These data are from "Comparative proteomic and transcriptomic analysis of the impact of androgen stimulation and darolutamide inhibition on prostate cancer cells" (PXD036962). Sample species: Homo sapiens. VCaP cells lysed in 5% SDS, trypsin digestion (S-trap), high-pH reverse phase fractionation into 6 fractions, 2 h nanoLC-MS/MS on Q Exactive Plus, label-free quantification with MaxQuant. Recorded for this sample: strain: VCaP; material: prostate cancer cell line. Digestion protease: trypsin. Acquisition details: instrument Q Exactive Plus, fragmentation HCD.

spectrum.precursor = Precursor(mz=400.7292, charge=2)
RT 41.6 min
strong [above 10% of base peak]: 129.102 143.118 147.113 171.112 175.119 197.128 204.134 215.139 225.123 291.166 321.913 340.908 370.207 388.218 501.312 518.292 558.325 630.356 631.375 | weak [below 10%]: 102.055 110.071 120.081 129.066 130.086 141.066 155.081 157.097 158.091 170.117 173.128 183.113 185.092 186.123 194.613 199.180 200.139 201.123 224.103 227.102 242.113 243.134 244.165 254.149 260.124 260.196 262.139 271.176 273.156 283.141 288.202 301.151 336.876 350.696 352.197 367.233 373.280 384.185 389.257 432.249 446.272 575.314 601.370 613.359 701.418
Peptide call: ELGLPSGK (99%)
Chemical formula: C35H61N9O12
Precursor error: -0.2 ppm
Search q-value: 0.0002
Protein match: 1-phosphatidylinositol 4,5-bisphosphate phosphodiesterase beta-4 (PLCB4, Q15147)
Measured neutral mass: 799.444 Da
Labelled peaks: 102.055 (a1), 129.102 (y1-H2O), 130.086 (y1-NH3), 143.118 (int LG-CO), 147.113 (y1), 157.097 (int PS-CO), 171.112 (int LG), 185.092 (int PS), 186.123 (y2-H2O), 194.613 (y4²⁺), 204.134 (y2), 215.139 (a2), 224.103 (int PSG-H2O), 225.123 (b2-H2O), 242.113 (int PSG), 243.134 (b2), 273.156 (y3-H2O), 291.166 (y3), 370.207 (y4-H2O), 388.218 (y4), 558.325 (y6)